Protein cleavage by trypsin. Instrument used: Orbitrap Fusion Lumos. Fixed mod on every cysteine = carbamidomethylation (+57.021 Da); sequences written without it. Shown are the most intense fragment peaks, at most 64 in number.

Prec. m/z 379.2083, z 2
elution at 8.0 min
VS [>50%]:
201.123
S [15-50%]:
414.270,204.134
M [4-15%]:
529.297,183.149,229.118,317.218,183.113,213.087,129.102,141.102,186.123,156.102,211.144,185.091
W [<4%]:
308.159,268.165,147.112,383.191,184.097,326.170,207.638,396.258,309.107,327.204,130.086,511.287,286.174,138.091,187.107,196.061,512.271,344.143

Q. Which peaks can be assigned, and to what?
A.
y(1): 147.112
y(2): 204.134
y(3): 317.218
y(4): 414.270
y(4)++: 207.638
y(5): 529.297
b(2): 229.118
b(3): 344.143
y(1)-H2O: 129.102
y(1)-NH3: 130.086
y(2)-H2O: 186.123
y(2)-NH3: 187.107
y(4)-H2O: 396.258
y(5)-H2O: 511.287
y(5)-NH3: 512.271
a(2): 201.123
PI-CO internal: 183.149
DP-CO internal: 185.091
PI internal: 211.144
DP internal: 213.087
PIG internal: 268.165
LDP internal: 326.170
DPIG internal: 383.191

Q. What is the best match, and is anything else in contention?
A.
- DLDPIGK (very high)

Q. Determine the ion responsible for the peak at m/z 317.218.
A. That peak, m/z 317.218, is y(3): the last 3 residues (IGK), charge 1+.

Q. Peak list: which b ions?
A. b2 and b3.